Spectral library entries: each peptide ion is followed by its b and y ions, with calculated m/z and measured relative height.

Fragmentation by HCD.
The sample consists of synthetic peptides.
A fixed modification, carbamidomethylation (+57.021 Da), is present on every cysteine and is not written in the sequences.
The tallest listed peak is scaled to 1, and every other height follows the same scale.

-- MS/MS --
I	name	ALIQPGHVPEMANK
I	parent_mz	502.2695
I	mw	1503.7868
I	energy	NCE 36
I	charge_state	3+
m/z Intensität Zuordnung
147.1128 0.202 y_1
185.1284 0.330 b_2
261.1557 0.206 y_2
298.2125 0.053 b_3
332.1928 0.100 y_3
345.1680 0.046 y_6++
463.2317 0.240 y_8++
463.2333 0.240 y_4
491.7424 0.043 y_9++
540.2687 0.197 y_10++
592.2759 0.045 y_5
689.3287 1.000 y_6
788.3971 0.180 y_7
925.4560 0.039 y_8
982.4775 0.043 y_9
1079.5303 0.168 y_10

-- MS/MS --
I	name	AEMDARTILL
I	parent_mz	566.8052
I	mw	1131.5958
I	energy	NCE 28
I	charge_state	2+
m/z Intensität Zuordnung
132.1019 0.257 y_1
201.0870 0.660 b_2
245.1860 0.438 y_2
332.1275 0.027 b_3
388.1738 0.085 b_7++
444.7158 0.072 b_8++
447.1544 0.029 b_4
466.7653 0.040 y_8++
501.2579 0.033 b_9++
531.2866 0.007 y_9++
615.4188 0.071 y_5
674.2927 0.066 b_6
686.4559 0.328 y_6
775.3403 0.259 b_7
801.4828 0.570 y_7
888.4244 1.000 b_8
932.5234 0.984 y_8
1001.5084 0.420 b_9
1061.5659 0.026 y_9

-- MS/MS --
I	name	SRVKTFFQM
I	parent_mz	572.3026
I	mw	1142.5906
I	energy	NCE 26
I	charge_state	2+
m/z Intensität Zuordnung
150.0583 0.290 y_1
244.1404 0.115 b_2
278.1169 0.490 y_2
343.2088 0.074 b_3
425.1853 0.131 y_3
433.7478 0.125 b_7++
471.3038 0.209 b_4
497.7771 0.863 b_8++
719.4199 0.349 b_6
866.4883 1.000 b_7
900.4648 0.089 y_7

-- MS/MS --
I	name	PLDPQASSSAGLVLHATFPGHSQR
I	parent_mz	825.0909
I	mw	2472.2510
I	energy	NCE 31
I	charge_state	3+
m/z Intensität Zuordnung
175.1190 0.186 y_1
211.1441 0.358 b_2
326.1711 1.000 b_3
390.2096 0.071 y_3
551.2824 0.066 b_5
569.2811 0.168 y_10++
622.3195 0.127 b_6
625.8231 0.064 y_11++
681.3427 0.445 y_6
709.3515 0.063 b_7
760.4100 0.063 y_14++
828.4111 0.175 y_7
839.4446 0.093 y_16++
882.9606 0.124 y_17++
926.4766 0.201 y_18++
929.4588 0.271 y_8
961.9952 0.164 y_19++
1000.4959 0.290 y_9
1011.4742 0.130 b_11
1074.5509 0.392 y_21++
1124.5582 0.134 b_12
1132.0643 0.106 y_22++
1137.5548 0.230 y_10
1250.6389 0.132 y_11
1349.7073 0.095 y_12

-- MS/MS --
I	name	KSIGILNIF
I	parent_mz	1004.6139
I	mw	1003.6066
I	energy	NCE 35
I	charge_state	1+
m/z Intensität Zuordnung
166.0863 0.035 y_1
216.1343 0.098 b_2
279.1703 0.087 y_2
329.2183 0.212 b_3
386.2398 0.247 b_4
393.2133 0.044 y_3
499.3239 1.000 b_5
506.2973 0.030 y_4
612.4079 0.796 b_6
676.4028 0.026 y_6
726.4509 0.514 b_7
789.4869 0.017 y_7
839.5349 0.406 b_8

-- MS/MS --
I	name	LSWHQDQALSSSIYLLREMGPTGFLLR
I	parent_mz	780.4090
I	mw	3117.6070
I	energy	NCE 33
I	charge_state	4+
m/z Intensität Zuordnung
175.1190 0.109 y_1
201.1234 0.086 b_2
288.2030 0.014 y_2
384.1772 0.011 b_6++
401.2871 0.022 y_3
402.2423 0.074 y_7++
430.7531 0.011 y_8++
448.2065 0.127 b_7++
483.7250 0.254 b_8++
496.2733 0.014 y_9++
524.2616 0.033 b_4
540.2671 0.112 b_9++
548.3555 0.020 y_4
583.7831 0.109 b_10++
605.3770 0.085 y_5
638.8452 0.107 y_11++
652.3202 0.047 b_5
670.8151 0.011 b_12++
695.3872 0.223 y_12++
706.4246 0.054 y_6
751.9292 0.321 y_13++
767.3471 0.074 b_6
803.4774 0.093 y_7
833.4609 1.000 y_14++
860.4988 0.118 y_8
890.0029 0.296 y_15++
895.4057 0.110 b_7
933.5189 0.317 y_16++
966.4428 0.448 b_8
977.0350 0.338 y_17++
991.5394 0.039 y_9
1020.5510 0.738 y_18++
1064.5447 0.027 b_18++
1077.0930 0.124 y_19++
1079.5269 0.100 b_9
1112.6116 0.033 y_20++
1120.5819 0.035 y_10
1158.5757 0.024 b_20++
1166.5588 0.025 b_10

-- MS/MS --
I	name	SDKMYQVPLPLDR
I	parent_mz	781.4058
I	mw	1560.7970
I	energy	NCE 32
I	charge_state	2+
m/z Intensität Zuordnung
175.1190 0.154 y_1
203.0663 0.008 b_2
290.1459 0.005 y_2
331.1612 0.088 b_3
403.2299 0.006 y_3
462.2017 0.222 b_4
500.2827 0.152 y_4
613.3668 0.028 y_5
625.2650 0.092 b_5
680.3763 0.079 y_11++
710.4196 1.000 y_6
737.8898 0.005 y_12++
753.3236 0.056 b_6
809.4880 0.299 y_7
852.3920 0.133 b_7
937.5466 0.286 y_8
1062.5288 0.031 b_9
1100.6099 0.434 y_9
1231.6504 0.218 y_10

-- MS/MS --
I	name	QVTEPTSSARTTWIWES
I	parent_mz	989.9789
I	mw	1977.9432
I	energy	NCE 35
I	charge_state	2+
m/z Intensität Zuordnung
228.1343 1.000 b_2
329.1819 0.174 b_3
1259.6227 0.144 b_12
1323.6328 0.116 y_11
1521.7333 0.892 y_13
1751.8235 0.324 y_15

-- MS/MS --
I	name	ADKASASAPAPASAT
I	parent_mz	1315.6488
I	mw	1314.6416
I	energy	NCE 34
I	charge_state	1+
m/z Intensität Zuordnung
187.0713 0.013 b_2
278.1347 0.036 y_3
315.1663 0.065 b_3
349.1718 0.016 y_4
386.2034 0.183 b_4
446.2245 1.000 y_5
473.2354 0.167 b_5
517.2617 0.077 y_6
544.2725 0.188 b_6
614.3144 0.472 y_7
631.3046 0.148 b_7
685.3515 0.102 y_8
702.3417 0.250 b_8
772.3835 0.017 y_9
799.3945 0.079 b_9
870.4316 0.176 b_10
967.4843 0.012 b_11
1038.5215 0.038 b_12
1125.5535 0.026 b_13
1129.5848 0.012 y_13
1196.5906 0.023 b_14